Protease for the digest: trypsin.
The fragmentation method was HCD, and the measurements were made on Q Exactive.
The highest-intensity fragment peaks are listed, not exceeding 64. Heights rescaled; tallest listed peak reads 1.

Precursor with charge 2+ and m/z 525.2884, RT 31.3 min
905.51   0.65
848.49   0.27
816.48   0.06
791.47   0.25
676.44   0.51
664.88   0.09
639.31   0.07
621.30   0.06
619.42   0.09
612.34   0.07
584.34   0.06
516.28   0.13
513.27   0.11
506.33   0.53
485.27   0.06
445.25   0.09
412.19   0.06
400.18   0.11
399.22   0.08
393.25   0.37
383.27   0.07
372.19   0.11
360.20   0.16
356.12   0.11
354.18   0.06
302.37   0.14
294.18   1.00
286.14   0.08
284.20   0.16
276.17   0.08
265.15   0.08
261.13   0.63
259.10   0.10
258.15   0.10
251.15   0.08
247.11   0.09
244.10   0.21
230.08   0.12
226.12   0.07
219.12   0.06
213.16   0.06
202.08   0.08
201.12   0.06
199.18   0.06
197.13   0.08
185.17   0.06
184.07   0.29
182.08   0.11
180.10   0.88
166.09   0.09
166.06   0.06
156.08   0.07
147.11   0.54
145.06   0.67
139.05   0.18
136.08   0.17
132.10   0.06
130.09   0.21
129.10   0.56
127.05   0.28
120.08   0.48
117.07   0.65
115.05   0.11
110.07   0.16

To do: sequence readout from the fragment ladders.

The precursor at m/z 525.2884 with charge 2+ has a neutral mass of 1048.562 Da.

Series: y; read from: C-terminus; start: water plus a proton (19.018):
y1 147.11: +128.09 = K
y2 294.18: +147.07 = F
y3 393.25: +99.07 = V
y4 506.33: +113.08 = L/I
y5 619.42: +113.09 = L/I
y6 676.44: +57.02 = G
y7 791.47: +115.03 = D
y8 848.49: +57.02 = G
y9 905.51: +57.02 = G
What remains between the final y ion and the whole peptide (MH+)? 144.06 = perhaps G + S (order unknown)

Starting from a proton (1.007), the b series reads from the N-terminus:
b2 145.06: +144.05 = perhaps G + S (order unknown)
b3 202.08: +57.02 = G
b4 259.10: +57.02 = G

These steps get as far as [144.05]GGDGLLVFK, leaving the gaps open. I and L are not distinguished.

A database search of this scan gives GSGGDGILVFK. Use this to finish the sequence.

Gap 144.05 -> GS (144.053)
Whole peptide: calculated 1048.555 Da, measured 1048.562.

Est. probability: 99%
Interpreted peaks: 294.18 y2+, 145.06 b2+, 117.07 a2+, 905.51 y9+, 129.10 y1-H2O+, 147.11 y1+, 506.33 y4+, 676.44 y6+, 120.08 imm(F), 393.25 y3+, 184.07 b3-H2O+, 127.05 b2-H2O+, 848.49 y8+, 791.47 y7+, 130.09 y1-NH3+, 284.20 internal GIL, 516.28 precursor-H2O++, 230.08 internal GGD, 115.05 internal GG, 356.12 b5-H2O+, 259.10 b4+, 619.42 y5+, 286.14 internal DGI, 276.17 y2-H2O+, 202.08 b3+, 399.22 internal DGIL, 639.31 b8-H2O+, 383.27 internal GILV, 185.17 internal LV-CO, 213.16 internal LV